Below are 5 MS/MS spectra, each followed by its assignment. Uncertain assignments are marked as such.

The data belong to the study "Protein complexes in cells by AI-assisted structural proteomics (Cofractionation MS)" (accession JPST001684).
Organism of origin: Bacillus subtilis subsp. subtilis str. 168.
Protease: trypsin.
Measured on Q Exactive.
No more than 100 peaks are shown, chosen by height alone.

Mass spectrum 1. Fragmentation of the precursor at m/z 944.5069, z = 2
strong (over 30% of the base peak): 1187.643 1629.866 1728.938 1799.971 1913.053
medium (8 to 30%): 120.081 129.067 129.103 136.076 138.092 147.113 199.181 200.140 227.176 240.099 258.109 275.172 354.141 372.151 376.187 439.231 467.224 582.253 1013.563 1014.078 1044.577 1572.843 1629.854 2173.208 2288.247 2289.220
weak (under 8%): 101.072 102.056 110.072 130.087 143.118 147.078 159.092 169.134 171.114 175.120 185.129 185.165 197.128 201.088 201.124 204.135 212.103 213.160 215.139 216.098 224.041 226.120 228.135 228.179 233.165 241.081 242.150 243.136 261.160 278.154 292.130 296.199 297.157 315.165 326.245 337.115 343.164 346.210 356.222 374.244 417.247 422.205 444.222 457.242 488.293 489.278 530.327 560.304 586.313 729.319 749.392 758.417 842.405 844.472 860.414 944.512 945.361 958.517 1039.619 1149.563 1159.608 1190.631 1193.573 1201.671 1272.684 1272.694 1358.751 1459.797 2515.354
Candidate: not identified
Measured neutral mass: 1886.999 Da

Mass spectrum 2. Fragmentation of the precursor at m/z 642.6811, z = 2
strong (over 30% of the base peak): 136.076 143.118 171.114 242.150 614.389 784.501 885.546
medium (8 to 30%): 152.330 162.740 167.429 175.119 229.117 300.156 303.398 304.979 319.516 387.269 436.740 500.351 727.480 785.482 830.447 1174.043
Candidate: no peptide assigned
Measured neutral mass: 1283.348 Da

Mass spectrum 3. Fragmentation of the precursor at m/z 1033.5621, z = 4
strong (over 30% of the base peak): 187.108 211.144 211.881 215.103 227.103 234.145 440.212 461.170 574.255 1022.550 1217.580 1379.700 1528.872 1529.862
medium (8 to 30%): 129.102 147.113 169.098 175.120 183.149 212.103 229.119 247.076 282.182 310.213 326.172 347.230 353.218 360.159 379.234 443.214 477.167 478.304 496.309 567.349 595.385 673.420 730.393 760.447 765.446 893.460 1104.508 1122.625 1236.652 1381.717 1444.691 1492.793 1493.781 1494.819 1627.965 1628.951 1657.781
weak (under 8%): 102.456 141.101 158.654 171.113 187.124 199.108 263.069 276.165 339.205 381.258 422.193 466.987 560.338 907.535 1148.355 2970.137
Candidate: GLDDADDRFVLPEVNPALAPLVSVVPLQLIAYYAALHR, 60%
Measured neutral mass: 4130.219 Da
Identified fragments: b11 at 1217.580 | y13 at 1528.872 | b10 at 1104.508 | y4 at 496.309 | y1 at 175.120 | y6 at 730.393 | y7 at 893.460 | y14 at 1627.965 | y5 at 567.349 | y16++ at 907.535 | b2 at 171.113

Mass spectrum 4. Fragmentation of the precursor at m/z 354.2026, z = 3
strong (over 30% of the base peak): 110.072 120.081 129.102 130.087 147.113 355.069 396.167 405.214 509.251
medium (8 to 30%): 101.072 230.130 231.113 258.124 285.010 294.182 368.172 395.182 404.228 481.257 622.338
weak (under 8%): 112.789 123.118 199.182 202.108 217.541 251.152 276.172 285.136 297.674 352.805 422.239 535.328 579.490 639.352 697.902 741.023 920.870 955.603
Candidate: unassigned
Measured neutral mass: 1059.586 Da

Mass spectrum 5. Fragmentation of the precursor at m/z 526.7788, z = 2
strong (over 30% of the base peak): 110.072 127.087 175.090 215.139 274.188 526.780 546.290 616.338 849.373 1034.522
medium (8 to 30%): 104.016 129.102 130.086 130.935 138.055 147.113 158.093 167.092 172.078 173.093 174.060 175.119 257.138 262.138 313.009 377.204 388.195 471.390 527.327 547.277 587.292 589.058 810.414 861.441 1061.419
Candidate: no confident match
Measured neutral mass: 1051.543 Da